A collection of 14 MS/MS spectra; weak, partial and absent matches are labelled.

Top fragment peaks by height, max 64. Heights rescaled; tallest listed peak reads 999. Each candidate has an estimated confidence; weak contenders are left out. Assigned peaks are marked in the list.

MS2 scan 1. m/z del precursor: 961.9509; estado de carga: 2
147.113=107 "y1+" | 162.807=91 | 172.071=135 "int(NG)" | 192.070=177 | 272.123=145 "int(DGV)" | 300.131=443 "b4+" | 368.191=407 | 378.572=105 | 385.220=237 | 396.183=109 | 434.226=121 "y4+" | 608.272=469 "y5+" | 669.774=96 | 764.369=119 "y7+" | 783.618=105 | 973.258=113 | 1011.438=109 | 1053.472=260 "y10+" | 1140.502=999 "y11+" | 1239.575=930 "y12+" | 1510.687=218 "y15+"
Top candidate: GANGIDGVVSSAMGVC[+71.0371]EGTK (probable)
Taxon: Bacillus subtilis; Observed mass: 1921.887 Da

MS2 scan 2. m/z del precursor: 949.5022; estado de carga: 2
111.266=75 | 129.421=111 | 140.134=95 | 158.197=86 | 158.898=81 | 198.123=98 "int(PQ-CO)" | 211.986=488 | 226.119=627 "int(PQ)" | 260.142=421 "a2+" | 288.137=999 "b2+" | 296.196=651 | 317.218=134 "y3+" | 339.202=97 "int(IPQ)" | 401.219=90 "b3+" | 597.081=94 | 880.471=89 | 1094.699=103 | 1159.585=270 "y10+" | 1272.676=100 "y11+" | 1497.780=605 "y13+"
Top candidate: LC[+71.0371]IPQIDEEQVLEGLK (probable)
Taxon: Bacillus subtilis; Observed mass: 1896.990 Da

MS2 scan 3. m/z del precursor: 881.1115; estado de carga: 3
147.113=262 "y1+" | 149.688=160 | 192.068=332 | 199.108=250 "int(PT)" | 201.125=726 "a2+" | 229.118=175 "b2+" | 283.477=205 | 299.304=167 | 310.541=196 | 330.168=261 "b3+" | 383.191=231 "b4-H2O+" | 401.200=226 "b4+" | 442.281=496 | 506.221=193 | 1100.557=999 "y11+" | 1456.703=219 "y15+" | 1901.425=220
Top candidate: DITASPVLSETAPTSAPSEAAAANEIK (possible)
Observed mass: 2640.313 Da

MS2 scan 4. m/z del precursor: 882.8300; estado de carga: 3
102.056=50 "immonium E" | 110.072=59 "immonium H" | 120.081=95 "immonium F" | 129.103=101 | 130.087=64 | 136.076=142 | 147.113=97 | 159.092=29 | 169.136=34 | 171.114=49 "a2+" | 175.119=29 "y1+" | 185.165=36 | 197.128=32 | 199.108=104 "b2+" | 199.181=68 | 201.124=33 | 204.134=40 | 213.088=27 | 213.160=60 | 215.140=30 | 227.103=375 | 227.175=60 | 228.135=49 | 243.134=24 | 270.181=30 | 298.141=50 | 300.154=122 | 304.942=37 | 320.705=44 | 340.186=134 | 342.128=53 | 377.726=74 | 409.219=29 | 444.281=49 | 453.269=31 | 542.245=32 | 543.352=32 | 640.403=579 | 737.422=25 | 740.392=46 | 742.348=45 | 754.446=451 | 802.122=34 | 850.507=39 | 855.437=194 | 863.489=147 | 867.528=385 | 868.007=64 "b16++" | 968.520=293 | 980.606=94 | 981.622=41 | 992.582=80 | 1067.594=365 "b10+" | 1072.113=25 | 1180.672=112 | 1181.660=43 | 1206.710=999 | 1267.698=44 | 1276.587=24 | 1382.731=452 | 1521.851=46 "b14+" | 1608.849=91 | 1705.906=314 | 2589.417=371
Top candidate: TPLTSIHGFIEVLLRGAALQPEQR (possible)
Observed mass: 2645.468 Da

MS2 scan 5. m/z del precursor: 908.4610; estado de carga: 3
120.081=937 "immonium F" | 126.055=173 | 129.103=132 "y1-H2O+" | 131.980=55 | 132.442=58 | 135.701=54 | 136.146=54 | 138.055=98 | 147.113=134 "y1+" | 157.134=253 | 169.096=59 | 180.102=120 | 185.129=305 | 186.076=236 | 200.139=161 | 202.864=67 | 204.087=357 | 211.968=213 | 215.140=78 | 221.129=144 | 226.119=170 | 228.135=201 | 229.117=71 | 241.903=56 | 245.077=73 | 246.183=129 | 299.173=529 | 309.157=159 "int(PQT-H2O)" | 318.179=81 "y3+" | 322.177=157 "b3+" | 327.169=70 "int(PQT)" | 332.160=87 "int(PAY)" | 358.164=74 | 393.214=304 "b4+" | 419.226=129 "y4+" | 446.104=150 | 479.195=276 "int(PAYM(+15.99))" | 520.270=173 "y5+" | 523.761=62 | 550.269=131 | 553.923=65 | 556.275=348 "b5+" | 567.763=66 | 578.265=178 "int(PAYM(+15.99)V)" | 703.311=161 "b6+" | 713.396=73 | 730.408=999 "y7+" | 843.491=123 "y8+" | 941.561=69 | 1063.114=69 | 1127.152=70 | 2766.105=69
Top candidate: (-17.03)-QLPAYM(+15.99)VPQTFTFLDELPLTTNGK (possible) / (-17.03)-QLPAYM(+15.99)VPQTFTFLDEIPLTTNGK (possible)
Leucine and isoleucine cannot be told apart here.
Observed mass: 2722.361 Da

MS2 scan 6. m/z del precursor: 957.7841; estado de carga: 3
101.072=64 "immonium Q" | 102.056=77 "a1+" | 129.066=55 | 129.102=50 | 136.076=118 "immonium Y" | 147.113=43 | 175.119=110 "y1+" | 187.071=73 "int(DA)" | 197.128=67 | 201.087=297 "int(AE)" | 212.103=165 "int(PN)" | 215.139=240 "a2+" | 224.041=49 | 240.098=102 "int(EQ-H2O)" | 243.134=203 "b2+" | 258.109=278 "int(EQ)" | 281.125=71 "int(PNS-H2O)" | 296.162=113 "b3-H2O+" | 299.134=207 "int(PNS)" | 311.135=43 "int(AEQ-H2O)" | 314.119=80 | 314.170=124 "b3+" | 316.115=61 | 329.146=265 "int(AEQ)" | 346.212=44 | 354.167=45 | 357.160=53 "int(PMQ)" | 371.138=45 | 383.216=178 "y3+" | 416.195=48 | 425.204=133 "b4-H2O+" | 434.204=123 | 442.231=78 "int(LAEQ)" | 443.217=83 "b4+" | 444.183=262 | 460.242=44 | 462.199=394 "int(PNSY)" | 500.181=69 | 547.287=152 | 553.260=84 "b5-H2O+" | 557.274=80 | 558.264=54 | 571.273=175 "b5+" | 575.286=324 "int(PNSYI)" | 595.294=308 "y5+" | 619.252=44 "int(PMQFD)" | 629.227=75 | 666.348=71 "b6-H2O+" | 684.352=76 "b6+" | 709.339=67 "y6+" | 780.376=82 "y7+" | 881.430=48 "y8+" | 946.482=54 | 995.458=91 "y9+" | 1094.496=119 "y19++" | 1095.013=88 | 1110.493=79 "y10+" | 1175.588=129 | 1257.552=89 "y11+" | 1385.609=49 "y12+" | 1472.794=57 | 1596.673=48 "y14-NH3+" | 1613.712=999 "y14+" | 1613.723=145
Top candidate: ELAEQIPNSYIPMQFDNTANPDAHR (confident)
PTMs: none; Taxon: Bacillus subtilis; Observed mass: 2870.330 Da

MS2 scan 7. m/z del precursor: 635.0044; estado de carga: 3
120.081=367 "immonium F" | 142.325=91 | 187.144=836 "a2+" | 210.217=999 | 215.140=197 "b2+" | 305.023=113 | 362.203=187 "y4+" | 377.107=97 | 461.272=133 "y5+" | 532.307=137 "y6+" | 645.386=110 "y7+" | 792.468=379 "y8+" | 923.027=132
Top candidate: TLLNM(+15.99)DNPPVFLAVASGK (probable)
PTMs: oxidation on M5; Taxon: Bacillus subtilis; Observed mass: 1901.991 Da

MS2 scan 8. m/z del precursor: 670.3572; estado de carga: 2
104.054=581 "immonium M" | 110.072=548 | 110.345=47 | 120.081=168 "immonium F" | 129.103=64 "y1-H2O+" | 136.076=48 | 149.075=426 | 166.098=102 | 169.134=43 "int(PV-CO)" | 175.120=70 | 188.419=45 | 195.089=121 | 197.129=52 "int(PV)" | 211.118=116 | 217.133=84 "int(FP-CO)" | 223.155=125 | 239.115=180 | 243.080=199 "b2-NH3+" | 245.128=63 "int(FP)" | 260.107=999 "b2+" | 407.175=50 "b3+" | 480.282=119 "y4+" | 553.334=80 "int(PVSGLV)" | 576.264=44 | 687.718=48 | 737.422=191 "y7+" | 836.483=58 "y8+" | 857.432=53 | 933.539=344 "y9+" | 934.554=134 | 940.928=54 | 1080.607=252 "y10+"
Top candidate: MQFPVSGLVSFK (probable)
PTMs: none; Taxon: Bacillus subtilis; Observed mass: 1338.700 Da

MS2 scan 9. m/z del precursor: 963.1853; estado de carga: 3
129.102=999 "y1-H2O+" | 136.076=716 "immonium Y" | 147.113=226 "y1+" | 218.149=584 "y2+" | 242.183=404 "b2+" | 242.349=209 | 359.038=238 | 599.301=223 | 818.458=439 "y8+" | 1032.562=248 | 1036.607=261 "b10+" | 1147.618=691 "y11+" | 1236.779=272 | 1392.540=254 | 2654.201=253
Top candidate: KIAPTIALNNLNADYQDTIDASLTIAK (possible)
Observed mass: 2886.534 Da

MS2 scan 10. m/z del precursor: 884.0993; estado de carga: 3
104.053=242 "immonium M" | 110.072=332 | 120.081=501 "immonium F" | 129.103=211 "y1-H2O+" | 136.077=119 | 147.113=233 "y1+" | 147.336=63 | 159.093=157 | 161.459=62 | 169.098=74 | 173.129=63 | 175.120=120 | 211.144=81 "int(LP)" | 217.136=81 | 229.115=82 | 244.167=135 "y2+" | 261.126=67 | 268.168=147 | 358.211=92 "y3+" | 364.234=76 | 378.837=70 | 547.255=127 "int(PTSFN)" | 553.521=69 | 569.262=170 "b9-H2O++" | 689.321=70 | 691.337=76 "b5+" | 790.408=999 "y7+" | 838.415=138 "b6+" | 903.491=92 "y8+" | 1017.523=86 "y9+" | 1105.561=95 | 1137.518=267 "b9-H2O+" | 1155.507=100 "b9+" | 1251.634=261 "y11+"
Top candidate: RC[+71.0371]FVNFTESLMFSNLPTSFNPK (probable)
Taxon: Bacillus subtilis; Observed mass: 2649.276 Da

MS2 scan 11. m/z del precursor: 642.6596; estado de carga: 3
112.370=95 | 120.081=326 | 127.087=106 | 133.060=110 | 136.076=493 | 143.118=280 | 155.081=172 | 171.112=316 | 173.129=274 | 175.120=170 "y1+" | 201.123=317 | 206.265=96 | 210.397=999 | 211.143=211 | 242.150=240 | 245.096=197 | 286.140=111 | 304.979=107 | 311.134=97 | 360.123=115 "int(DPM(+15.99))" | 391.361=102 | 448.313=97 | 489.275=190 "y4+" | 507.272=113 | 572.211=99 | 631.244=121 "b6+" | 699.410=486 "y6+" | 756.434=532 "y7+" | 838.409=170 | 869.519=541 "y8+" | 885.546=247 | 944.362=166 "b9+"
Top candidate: VGDPM(+15.99)DPDTIIGPLINSR (probable)
PTMs: oxidation on M5; Taxon: Bacillus subtilis; Observed mass: 1924.957 Da

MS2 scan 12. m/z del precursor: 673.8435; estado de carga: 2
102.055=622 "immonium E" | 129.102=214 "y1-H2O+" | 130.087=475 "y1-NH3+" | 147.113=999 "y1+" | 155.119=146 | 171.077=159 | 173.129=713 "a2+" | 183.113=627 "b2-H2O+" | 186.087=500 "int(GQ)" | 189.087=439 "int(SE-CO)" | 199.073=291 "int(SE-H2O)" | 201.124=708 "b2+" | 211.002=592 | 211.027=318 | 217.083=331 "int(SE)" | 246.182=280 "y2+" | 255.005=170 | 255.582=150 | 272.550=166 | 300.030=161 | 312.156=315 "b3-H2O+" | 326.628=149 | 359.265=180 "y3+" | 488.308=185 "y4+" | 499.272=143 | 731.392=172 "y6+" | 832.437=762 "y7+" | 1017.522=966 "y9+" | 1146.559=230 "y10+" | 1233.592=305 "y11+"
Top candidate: LSEGQTDQELVK (confident)
PTMs: none; Taxon: Bacillus subtilis; Observed mass: 1345.672 Da

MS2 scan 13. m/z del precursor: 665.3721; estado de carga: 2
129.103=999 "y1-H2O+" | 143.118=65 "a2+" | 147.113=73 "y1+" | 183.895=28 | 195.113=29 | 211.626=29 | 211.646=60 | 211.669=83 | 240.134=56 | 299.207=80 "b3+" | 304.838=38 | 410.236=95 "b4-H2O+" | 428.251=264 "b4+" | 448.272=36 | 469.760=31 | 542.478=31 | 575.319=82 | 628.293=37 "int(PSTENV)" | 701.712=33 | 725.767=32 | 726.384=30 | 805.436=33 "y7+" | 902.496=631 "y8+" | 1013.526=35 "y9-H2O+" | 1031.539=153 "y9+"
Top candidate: GLKEPSTENVKK (probable)
PTMs: none; Taxon: Bacillus subtilis; Observed mass: 1328.730 Da

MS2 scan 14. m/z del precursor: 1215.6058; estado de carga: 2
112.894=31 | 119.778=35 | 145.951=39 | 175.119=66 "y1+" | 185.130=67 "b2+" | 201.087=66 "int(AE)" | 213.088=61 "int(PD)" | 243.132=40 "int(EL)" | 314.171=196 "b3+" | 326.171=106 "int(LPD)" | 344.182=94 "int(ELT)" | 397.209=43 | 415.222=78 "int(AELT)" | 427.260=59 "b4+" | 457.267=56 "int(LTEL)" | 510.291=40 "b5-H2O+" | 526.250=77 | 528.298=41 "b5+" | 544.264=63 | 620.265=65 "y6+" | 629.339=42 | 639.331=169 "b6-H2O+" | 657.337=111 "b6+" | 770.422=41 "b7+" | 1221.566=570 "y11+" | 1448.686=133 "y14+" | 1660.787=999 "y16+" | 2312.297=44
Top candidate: LAELTELPDGAVPYVLESGEGDR (probable)
PTMs: none; Taxon: Bacillus subtilis; Observed mass: 2429.197 Da

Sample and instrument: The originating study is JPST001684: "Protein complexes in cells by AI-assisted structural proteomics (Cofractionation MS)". Sample: Bacillus subtilis subsp. subtilis str. 168. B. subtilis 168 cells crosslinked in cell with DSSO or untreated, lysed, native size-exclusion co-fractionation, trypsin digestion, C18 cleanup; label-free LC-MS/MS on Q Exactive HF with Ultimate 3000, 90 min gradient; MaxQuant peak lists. For digestion, trypsin was used.